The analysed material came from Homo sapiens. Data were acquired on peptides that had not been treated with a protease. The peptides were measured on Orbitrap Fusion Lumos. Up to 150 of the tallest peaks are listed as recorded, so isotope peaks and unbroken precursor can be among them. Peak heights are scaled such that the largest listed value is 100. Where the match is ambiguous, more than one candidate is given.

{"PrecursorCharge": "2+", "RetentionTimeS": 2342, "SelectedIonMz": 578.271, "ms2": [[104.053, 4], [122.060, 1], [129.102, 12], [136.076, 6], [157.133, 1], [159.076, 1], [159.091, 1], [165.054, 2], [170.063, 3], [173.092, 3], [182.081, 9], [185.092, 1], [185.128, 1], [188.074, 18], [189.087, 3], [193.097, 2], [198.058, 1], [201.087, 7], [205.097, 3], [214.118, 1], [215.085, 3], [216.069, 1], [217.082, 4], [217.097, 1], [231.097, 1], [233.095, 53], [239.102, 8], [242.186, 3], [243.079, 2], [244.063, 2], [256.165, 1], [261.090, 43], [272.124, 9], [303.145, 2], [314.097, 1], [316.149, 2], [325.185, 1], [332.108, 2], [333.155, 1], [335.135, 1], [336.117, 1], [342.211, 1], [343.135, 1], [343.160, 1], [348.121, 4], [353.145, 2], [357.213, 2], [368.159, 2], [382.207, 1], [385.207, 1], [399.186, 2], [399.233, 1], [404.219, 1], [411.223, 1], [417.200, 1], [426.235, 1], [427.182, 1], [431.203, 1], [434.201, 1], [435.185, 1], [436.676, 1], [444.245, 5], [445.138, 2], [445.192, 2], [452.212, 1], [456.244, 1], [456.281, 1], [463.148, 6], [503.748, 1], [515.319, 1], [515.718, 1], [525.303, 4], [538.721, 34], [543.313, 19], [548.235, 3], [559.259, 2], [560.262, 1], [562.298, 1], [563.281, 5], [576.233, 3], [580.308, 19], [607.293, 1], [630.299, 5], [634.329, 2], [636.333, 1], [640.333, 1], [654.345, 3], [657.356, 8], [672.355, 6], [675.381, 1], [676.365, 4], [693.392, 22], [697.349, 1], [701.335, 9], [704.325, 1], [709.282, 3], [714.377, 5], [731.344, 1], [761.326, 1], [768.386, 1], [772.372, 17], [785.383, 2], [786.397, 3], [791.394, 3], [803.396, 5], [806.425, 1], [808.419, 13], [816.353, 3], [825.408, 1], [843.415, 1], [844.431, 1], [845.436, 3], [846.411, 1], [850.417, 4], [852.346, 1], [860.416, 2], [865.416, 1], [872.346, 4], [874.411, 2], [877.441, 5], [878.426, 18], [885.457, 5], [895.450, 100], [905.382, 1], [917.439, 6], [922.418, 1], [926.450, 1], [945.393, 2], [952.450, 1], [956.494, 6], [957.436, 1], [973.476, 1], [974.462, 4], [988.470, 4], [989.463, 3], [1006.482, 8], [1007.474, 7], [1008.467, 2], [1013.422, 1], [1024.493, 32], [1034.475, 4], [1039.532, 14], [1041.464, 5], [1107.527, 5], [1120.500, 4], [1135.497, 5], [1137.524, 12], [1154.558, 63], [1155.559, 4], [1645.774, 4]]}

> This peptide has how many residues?
Residues: 10.

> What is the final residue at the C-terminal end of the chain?
Y = tyrosine.

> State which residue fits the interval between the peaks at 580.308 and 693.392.
The distance between the peaks is 113.084, which fits the residue mass of leucine or isoleucine (L/I), 113.084.

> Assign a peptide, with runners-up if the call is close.
* MESDIKVNGY (confidence 99%)

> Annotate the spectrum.
y8: 895.450
a2: 233.095
b2: 261.090
y9: 1024.493
y6: 693.392
y5: 580.308
y8-NH3: 878.426
y7: 808.419
y1: 182.081
y9-H2O: 1006.482
y2: 239.102
immonium Y: 136.076
b4: 463.148
b8: 917.439
y8-H2O: 877.441
b7: 803.396
y5-NH3: 563.281
int. SDIK: 444.245
b9: 974.462
b3: 348.121
immonium M: 104.053
y6-NH3: 676.365
int. ES: 217.082
b5: 576.233
y7-NH3: 791.394
int. ES-CO: 189.087
int. IK: 242.186
a5: 548.235
int. SDI: 316.149
y3: 353.145
int. ESDI: 445.192
int. DIK: 357.213
int. ESD: 332.108
b7-H2O: 785.383
b4-H2O: 445.138
b2-H2O: 243.079
int. DIKV: 456.281
y3-NH3: 336.117
int. KVNG: 399.233
y4-H2O: 434.201
b9-NH3: 957.436
y3-H2O: 335.135
y4-NH3: 435.185
y4: 452.212
int. ESD-H2O: 314.097
int. VN: 214.118
b6: 704.325
y9-H2O++: 503.748
int. KVN: 342.211
Probably mixed in: AEALAAAQQHF (2+), giving b2 201.087, b3 272.124, y2 303.145, b4 385.207, y3 431.203, b5 456.244, y4 559.259, y5 630.299, y6 701.335, y7 772.372, y8 885.457, y9 956.494